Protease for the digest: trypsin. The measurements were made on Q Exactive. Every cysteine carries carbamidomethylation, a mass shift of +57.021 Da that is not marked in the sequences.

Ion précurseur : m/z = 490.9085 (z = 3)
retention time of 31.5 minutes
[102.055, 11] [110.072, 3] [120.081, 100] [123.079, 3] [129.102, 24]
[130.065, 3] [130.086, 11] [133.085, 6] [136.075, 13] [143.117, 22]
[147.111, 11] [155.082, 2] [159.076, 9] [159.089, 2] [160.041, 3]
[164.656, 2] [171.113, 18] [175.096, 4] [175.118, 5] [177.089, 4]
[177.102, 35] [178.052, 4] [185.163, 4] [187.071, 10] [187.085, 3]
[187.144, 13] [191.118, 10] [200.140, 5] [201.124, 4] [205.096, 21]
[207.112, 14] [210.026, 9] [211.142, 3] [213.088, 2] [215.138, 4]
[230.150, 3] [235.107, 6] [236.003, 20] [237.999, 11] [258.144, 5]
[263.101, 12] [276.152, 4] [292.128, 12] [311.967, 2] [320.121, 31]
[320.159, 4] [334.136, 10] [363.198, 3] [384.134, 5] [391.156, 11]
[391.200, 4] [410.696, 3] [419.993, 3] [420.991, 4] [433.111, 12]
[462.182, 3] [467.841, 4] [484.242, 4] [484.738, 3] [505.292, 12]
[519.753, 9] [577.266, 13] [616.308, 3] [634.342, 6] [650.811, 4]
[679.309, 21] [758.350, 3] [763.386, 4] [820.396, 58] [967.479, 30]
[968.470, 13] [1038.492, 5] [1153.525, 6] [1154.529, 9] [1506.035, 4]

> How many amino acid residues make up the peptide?
13 residues long.

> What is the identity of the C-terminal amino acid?
It is lysine (K).

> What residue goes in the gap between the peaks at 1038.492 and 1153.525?
The two peaks differ by 115.033; this matches aspartate (D), residue mass 115.027.

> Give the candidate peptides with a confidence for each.
IGFDAFGEETKEK
Match confidence: near certain

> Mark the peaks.
102.055 imm(E), 120.081 imm(F), 129.102 y1-H2O, 130.065 y2-NH3^2+, 130.086 y1-NH3, 143.117 a2, 147.111 y1, 159.076 int DA-CO, 171.113 b2, 177.102 int GF-CO, 187.071 int DA, 205.096 int GF, 230.150 int TK, 235.107 int FD-CO, 258.144 y2-H2O, 263.101 int FD, 276.152 y2, 320.121 int GFD, 334.136 int FDA, 391.156 int GFDA, 505.292 y4, 519.753 y9^2+, 577.266 y10^2+, 634.342 y5, 679.309 y12^2+, 820.396 y7, 1038.492 y9, 1153.525 y10

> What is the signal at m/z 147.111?
That's y1 at m/z 147.111, in other words the last residue (K), charge 1+.

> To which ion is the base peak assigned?
The ion observed at m/z 120.081 is imm(F). It represents the immonium ion of phenylalanine.